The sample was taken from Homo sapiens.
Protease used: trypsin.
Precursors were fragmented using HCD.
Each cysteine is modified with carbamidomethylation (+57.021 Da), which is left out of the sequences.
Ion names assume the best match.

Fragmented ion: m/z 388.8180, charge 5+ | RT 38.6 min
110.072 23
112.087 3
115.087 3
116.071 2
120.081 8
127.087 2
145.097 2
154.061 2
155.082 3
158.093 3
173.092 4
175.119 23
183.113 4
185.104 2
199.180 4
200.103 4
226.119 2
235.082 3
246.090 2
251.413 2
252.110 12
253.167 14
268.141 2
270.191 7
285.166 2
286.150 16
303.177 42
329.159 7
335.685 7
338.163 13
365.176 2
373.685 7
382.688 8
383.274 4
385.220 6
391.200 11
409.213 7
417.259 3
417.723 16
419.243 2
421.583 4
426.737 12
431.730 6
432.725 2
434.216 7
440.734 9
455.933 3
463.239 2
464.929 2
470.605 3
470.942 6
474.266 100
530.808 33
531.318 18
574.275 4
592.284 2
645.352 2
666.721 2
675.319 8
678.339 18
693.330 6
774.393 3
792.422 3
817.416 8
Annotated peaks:
  110.07 immonium H
  112.09 immonium R-NH3
  120.08 immonium F
  145.10 int. TA-CO
  155.08 int. TA-H2O
  158.09 y1-NH3
  173.09 int. TA
  175.12 y1
  200.10 int. AQ
  235.08 b2-NH3
  252.11 b2
  270.19 int. IR
  285.17 y2-H2O
  286.15 y2-NH3
  303.18 y2
  382.69 b7-NH3++
  383.27 int. LIR
  385.22 parent-H2O^5
  391.20 b7++
  409.21 y6-NH3++
  417.26 int. IRF
  417.72 y6++
  421.58 b11+++
  431.73 b8-H2O++
  434.22 y3
  440.73 b8++
  463.24 b4-H2O
  470.61 b12+++
  474.27 y7++
  530.81 y8++
  678.34 y5
  817.42 y6-NH3
Peptide matches:
- HNKTTAQVLIRFPMQR (99%)
Modifications: none
Bonds covered: 10 of 15
Protein's organism: Homo sapiens
Neutral mass: 1939.054 Da
Order not shown by the fragments: H1-N2, K3-Q7